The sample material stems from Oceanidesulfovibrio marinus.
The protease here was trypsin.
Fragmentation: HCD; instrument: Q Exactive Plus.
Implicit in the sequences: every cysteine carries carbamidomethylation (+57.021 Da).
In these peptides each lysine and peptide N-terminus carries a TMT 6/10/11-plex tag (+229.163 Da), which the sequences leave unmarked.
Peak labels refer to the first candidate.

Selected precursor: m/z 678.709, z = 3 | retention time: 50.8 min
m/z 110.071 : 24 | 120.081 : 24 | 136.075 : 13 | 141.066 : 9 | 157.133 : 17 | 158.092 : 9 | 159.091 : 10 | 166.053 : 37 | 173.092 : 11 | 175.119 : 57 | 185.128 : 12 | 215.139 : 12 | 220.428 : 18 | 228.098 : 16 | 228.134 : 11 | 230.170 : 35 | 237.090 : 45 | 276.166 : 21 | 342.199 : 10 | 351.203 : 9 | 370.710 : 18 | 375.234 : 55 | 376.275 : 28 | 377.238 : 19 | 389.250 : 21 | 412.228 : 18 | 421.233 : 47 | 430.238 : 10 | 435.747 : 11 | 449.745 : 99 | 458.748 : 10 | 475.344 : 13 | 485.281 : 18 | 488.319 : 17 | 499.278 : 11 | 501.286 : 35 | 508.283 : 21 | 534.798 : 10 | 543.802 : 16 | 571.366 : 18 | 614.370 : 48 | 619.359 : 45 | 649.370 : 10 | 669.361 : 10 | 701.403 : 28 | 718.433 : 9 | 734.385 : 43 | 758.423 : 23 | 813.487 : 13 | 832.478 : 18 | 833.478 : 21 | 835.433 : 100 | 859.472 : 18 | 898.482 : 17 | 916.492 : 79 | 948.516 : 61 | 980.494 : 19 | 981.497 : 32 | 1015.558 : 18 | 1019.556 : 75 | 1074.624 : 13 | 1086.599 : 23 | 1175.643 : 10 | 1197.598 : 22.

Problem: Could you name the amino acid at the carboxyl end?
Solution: Arginine [R].

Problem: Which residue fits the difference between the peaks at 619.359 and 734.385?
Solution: A residue mass of 115.027, that of aspartate (D), matches the observed gap of 115.026.

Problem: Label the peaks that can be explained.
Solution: y1 = 175.12, y2 = 276.17, y3 = 389.25, y4 = 488.32, y5 = 619.36, y6 = 734.39, y7 = 835.43, y8 = 948.52, y9 = 1019.56, y11 = 1175.64, b3 = 501.29, b4 = 614.37, b5 = 701.40, b6 = 758.42, b7 = 859.47, b8 = 916.49, b9 = 1015.56, b10 = 1086.60, y1-17 = 158.09, b8-18 = 898.48, internal-AI-28 = 157.13, internal-AI = 185.13, internal-IT = 215.14, internal-GVA = 228.13, cleaved tag = 230.17

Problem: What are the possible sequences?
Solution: AAELSGTGVAITDMVLTR (0.99)

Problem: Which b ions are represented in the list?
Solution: b3, b4, b5, b6, b7, b8, b9 and b10.